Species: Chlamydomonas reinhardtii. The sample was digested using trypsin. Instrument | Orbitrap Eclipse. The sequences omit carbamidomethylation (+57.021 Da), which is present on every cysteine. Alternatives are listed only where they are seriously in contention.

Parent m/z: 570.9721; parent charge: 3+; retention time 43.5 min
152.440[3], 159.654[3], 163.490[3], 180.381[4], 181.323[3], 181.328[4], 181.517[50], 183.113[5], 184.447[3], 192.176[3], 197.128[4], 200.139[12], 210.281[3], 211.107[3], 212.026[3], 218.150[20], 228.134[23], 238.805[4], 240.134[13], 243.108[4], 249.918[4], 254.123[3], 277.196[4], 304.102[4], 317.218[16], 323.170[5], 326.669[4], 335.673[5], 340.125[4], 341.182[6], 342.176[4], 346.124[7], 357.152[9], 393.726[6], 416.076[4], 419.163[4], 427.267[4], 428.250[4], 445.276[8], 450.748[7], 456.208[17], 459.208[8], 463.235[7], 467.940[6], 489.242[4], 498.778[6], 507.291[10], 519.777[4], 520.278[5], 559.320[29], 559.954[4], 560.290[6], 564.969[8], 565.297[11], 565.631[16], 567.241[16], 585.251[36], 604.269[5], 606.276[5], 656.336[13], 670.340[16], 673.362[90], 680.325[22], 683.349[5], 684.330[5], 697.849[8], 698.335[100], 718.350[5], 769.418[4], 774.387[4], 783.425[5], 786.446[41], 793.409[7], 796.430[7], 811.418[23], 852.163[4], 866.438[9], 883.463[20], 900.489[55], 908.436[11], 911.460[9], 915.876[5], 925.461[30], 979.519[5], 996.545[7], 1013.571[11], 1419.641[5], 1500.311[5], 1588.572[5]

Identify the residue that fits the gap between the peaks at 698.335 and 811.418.
The spacing of 113.083 matches leucine or isoleucine (L/I), whose residue mass is 113.084.

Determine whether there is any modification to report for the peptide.
Yes. The peptide carries the following: cyclisation to pyroglutamate on the N-terminus.

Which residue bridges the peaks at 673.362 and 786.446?
The gap amounts to 113.084; the matching residue is leucine or isoleucine (L/I) at residue mass 113.084.

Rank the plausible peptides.
#1 [Gln->pyro-Glu]-QKTDEILNLNNQVAK (secure)

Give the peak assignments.
200.139 (y2-H2O+), 218.150 (y2+), 228.134 (internal LN), 240.134 (b2+), 243.108 (internal NQ), 317.218 (y3+), 323.170 (b3-H2O+), 341.182 (b3+), 342.176 (internal NLN), 346.124 (internal TDE), 357.152 (internal NNQ), 393.726 (y7++), 427.267 (y4-H2O+), 428.250 (y4-NH3+), 445.276 (y4+), 450.748 (y8++), 456.208 (b4+), 459.208 (internal TDEI), 463.235 (b8++), 498.778 (y9-NH3++), 507.291 (y9++), 519.777 (b9++), 520.278 (b9++ isotope), 559.320 (y5+), 564.969 (p-H2O+++), 565.297 (p-NH3+++), 565.631 (p-NH3+++ isotope), 567.241 (b5-H2O+), 585.251 (b5+), 656.336 (y6-NH3+), 670.340 (a6+), 673.362 (y6+), 680.325 (b6-H2O+), 697.849 (b12++), 698.335 (b6+), 769.418 (y7-NH3+), 774.387 (b14-NH3++), 783.425 (a7+), 786.446 (y7+), 793.409 (b7-H2O+), 811.418 (b7+), 883.463 (y8-NH3+), 900.489 (y8+), 908.436 (b8-NH3+), 925.461 (b8+), 996.545 (y9-NH3+), 1013.571 (y9+)

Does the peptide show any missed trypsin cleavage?
Total missed: 1 (after K2).

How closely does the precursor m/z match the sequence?
The computed m/z is 570.9722; the error is therefore -0.2 ppm.

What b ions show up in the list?
b2, b3, b4, b5, b6, b7, b8, b9 and b12.